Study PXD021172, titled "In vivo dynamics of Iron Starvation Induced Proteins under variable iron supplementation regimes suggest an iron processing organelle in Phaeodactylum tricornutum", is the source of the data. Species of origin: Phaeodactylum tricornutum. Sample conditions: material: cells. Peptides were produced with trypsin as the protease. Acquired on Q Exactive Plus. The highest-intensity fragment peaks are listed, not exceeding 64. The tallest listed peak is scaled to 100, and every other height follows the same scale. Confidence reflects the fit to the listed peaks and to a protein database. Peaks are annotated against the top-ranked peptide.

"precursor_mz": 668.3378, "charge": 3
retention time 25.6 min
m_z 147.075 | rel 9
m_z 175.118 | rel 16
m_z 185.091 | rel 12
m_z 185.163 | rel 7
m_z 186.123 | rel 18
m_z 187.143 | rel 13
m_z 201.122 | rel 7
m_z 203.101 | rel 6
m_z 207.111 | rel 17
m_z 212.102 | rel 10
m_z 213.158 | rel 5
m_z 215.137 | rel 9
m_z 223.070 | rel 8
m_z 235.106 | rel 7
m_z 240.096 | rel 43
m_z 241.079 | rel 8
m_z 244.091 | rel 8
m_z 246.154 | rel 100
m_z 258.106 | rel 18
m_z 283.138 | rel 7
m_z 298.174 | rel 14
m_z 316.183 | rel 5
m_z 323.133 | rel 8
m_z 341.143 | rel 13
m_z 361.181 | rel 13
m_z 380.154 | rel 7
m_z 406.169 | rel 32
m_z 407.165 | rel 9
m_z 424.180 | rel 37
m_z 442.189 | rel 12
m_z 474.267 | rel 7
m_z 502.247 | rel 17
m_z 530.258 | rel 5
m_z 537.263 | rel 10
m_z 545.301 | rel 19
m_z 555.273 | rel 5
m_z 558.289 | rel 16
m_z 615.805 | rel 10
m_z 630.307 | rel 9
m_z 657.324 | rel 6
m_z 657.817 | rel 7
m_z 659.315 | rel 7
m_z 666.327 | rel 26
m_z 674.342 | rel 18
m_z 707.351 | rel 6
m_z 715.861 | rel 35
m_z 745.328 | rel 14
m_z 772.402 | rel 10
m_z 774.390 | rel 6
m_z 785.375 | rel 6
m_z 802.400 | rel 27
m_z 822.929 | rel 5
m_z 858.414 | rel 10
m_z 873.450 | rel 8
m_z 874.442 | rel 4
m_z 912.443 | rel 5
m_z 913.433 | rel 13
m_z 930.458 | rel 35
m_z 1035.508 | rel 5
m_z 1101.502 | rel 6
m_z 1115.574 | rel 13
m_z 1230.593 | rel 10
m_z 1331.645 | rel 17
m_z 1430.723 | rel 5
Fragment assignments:
y1 175.118
TT-H2O internal 185.091
IV-CO internal 185.163
GK internal 186.123
TI-CO internal 187.143
VT internal 201.122
TT internal 203.101
IV internal 213.158
TI internal 215.137
b2-H2O 240.096
b2-NH3 241.079
y2 246.154
b2 258.106
TTI-H2O internal 298.174
TTI internal 316.183
b3-H2O 341.143
y3 361.181
b4-H2O 442.189
y4 474.267
y5 545.301
b5-H2O 555.273
y10++ 558.289
y11++ 615.805
y12-NH3++ 657.817
y12++ 666.327
y6 674.342
y13-NH3++ 707.351
y13++ 715.861
y14++ 772.402
y7-NH3 785.375
y7 802.400
y15++ 822.929
y16++ 873.450
y8-H2O 912.443
y8-NH3 913.433
y8 930.458
y10 1115.574
y11 1230.593
y12 1331.645
y13 1430.723
Potential peptides:
1. EQTTIVTDGKQQEAIDAR (99%)
Explained intensity: 71%; Source protein: 60 kDa chaperonin (PTTT1_LOCUS29181, A0A8J9X3L6); Organism: Phaeodactylum tricornutum; Measured neutral mass: 2001.992 Da; Residues the ladder does not order: E1-Q2, G9-K10